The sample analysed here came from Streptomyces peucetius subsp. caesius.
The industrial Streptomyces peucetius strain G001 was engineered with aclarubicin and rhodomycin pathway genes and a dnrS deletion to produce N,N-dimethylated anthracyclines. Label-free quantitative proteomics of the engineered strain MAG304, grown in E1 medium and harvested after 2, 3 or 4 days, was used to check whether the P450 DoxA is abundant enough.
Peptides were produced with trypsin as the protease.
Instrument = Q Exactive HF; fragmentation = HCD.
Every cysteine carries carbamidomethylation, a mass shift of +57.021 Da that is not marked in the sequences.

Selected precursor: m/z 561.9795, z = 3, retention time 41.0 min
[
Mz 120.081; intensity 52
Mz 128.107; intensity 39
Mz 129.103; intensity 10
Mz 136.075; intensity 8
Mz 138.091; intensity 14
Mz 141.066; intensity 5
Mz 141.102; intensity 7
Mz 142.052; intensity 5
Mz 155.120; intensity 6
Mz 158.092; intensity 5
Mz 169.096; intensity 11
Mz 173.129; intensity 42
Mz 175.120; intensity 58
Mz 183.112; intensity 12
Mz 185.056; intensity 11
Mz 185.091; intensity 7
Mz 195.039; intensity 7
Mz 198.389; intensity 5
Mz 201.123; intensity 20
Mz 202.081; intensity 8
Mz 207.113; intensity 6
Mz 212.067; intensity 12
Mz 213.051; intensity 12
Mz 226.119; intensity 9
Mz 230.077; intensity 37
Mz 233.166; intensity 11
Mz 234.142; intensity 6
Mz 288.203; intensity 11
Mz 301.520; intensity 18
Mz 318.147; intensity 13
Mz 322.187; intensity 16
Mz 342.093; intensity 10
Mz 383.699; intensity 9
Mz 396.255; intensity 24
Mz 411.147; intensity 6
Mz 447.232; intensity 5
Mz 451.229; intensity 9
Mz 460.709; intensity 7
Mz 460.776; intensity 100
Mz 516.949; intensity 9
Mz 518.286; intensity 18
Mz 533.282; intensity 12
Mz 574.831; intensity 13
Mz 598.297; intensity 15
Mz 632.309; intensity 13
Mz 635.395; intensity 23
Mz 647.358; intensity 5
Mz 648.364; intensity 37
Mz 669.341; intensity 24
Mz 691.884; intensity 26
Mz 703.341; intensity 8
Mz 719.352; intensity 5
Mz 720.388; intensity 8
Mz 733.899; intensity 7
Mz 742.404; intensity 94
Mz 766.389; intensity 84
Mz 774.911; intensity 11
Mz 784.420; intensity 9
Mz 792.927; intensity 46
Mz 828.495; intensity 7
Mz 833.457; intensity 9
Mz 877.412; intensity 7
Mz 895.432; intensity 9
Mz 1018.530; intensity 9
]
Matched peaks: y1 +R = 175.12, y2 +L = 288.20, y5 +PHL = 635.40, y6^2 +R = 396.26, y7^2 +E = 460.78, y8^2 +D = 518.29, y9^2 +I = 574.83, y10^2 +F = 648.36, y11^2 +S = 691.88, y12^2 +T = 742.40, y13^2 +T = 792.93, b2 +VT = 201.12, y1-NH3 = 158.09, y12-NH3^2 = 733.90, y13-NH3^2 = 784.42, b2-H2O = 183.11, a2 = 173.13, immonium F = 120.08
ID: VTTSFIDERPHLLR
Assignment confidence: 0.99
Calculated mass: 1682.9104 Da
Mass error: +3.7 ppm
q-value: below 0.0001
Protein match: Pyruvate carboxylase (OGH68_01335, A0ABY6HZW2)
Organism: Streptomyces peucetius
Probable second peptide in the scan: DNEPAFEFR, 2+, precursor 562.76. Ions: b2 = 230.08, y2 = 322.19, y3 = 451.23, y4 = 598.30, y6 = 766.39, y7 = 895.43